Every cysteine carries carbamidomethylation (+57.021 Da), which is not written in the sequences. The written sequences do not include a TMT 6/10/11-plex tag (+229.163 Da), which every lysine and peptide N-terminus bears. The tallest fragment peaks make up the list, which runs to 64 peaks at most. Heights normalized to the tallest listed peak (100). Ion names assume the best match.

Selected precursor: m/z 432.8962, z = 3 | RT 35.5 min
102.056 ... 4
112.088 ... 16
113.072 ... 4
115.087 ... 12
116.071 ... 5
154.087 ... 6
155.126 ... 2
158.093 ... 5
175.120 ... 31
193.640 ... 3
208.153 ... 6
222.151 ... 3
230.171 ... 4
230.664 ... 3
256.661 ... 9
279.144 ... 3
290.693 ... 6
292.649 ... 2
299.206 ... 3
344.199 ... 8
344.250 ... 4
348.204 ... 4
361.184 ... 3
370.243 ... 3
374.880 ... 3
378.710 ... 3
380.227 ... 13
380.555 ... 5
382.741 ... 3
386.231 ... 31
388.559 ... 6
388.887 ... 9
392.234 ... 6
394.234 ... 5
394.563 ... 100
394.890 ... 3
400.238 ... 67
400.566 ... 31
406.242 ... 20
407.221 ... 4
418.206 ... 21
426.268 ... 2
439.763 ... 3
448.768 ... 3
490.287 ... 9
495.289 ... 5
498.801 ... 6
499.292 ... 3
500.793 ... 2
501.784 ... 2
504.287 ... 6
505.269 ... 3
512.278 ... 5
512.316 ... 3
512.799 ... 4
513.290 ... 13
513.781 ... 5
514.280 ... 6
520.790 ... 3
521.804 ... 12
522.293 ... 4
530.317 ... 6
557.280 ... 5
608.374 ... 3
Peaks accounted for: 175.120: y1 +R; 361.184: y3 +GE; 418.206: y4 +G; 344.199: y6^2 +LR; 193.640: b1^2 +R; 222.151: b2^2 +G; 158.093: y1-NH3; 557.280: y5-NH3; 279.144: y5-NH3^2; 378.710: y7-H3PO4^2; 407.221: y8-H3PO4^2; 426.268: b2-NH3; 512.316: b3-H3PO4; 256.661: b3-H3PO4^2; 512.799: b8-H3PO4^2; 400.238: p-H3PO4^3; 102.056: immonium E; 112.088: immonium R-NH3; 230.171: whole tag
Peptide: RGS[Phospho]LRGGER
Certainty: confident, 99%
Monoisotopic mass: 1295.6662 Da | Precursor mass error: +0.4 ppm | Matched intensity: 33% | Bond coverage: 6 of 8 | Organism: Mus musculus | Residues the ladder does not order: L4-R5, G7-E8

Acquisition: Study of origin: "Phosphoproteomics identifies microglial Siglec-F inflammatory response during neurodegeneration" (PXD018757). Sample organism: Mus musculus. Experimental condition: method: TMT labelled, phosphopeptide enrichment, LC-MS/MS. Digest: trypsin. Ions fragmented via HCD.